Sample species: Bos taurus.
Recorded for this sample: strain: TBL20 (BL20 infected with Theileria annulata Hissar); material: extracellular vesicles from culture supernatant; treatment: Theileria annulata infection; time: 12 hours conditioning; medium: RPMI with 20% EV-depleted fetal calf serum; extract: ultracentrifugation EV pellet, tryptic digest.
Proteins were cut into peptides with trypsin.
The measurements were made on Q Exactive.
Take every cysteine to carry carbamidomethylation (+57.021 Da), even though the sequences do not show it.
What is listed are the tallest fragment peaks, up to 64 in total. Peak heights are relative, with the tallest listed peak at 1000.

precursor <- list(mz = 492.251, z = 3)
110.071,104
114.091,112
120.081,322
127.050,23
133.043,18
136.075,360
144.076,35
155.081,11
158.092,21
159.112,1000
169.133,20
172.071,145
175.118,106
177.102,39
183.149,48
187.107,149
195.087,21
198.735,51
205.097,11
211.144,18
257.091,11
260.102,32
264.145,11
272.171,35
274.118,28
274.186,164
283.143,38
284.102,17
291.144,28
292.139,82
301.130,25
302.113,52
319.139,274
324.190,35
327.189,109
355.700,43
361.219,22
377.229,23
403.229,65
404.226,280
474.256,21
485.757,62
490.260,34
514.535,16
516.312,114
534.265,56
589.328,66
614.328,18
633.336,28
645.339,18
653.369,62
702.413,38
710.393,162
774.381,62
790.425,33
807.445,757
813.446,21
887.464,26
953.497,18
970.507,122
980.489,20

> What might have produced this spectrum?
SVNGFYPGHIEVR (prob. 99%)

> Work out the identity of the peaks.
* 110.071 = imm(H)
* 120.081 = imm(F)
* 136.075 = imm(Y)
* 144.076 = int. NG-CO
* 155.081 = int. PG
* 158.092 = y1-NH3+
* 159.112 = a2+
* 172.071 = int. NG
* 175.118 = y1+
* 177.102 = int. GF-CO
* 187.107 = b2+
* 195.087 = int. GH
* 205.097 = int. GF
* 274.186 = y2+
* 283.143 = b3-H2O+
* 292.139 = int. PGH
* 319.139 = int. NGF
* 327.189 = y5++
* 355.700 = y6++
* 403.229 = y3+
* 404.226 = y7++
* 485.757 = y8++
* 516.312 = y4+
* 534.265 = int. PGHIE
* 633.336 = int. PGHIEV
* 653.369 = y5+
* 710.393 = y6+
* 790.425 = y7-NH3+
* 807.445 = y7+
* 970.507 = y8+